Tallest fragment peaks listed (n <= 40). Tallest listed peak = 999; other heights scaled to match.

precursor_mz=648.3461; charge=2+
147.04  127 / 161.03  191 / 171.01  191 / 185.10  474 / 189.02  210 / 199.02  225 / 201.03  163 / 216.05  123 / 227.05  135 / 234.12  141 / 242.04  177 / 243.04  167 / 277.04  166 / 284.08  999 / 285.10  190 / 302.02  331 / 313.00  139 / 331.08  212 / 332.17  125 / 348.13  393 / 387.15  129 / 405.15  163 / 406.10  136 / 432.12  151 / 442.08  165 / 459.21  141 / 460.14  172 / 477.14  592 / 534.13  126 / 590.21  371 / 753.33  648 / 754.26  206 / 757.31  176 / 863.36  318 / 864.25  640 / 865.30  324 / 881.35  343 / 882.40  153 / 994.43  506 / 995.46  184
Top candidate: TSLLQYIENSK
P(correct): 99%
Alternatives: none
Formula: C57H94N14O20
Theoretical neutral mass: 1294.6769 Da
Bond coverage: 9 of 10
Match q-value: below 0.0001
Protein: ORC1/DEAH AAA+ ATPase domain-containing protein (Tery_1785, Q114N0)
Position in protein: 48-58
Protein's organism: Trichodesmium erythraeum
Residues the ladder does not order: T1-S2
Ion assignments:
* 147.04 = y1
* 161.03 = a2
* 171.01 = b2-H2O
* 189.02 = b2
* 216.05 = y2-H2O
* 234.12 = y2
* 284.08 = b3-H2O
* 302.02 = b3
* 331.08 = y3-NH3
* 348.13 = y3
* 387.15 = a4
* 432.12 = y7-H2O++
* 459.21 = y4-H2O
* 460.14 = y4-NH3
* 477.14 = y4
* 590.21 = y5
* 753.33 = y6
* 754.26 = y6 isotope
* 881.35 = y7
* 882.40 = y7 isotope
* 994.43 = y8
* 995.46 = y8 isotope

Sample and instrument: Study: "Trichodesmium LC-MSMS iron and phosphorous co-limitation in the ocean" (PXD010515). Sample source (organism): Trichodesmium erythraeum IMS101. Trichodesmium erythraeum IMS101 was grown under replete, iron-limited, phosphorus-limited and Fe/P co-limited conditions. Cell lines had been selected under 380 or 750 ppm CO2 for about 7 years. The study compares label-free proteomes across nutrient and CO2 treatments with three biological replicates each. Sample details: strain: IMS101. The proteins had been digested by trypsin. Data were collected on Orbitrap Fusion. Fragment m/z values are accurate only to about 0.5.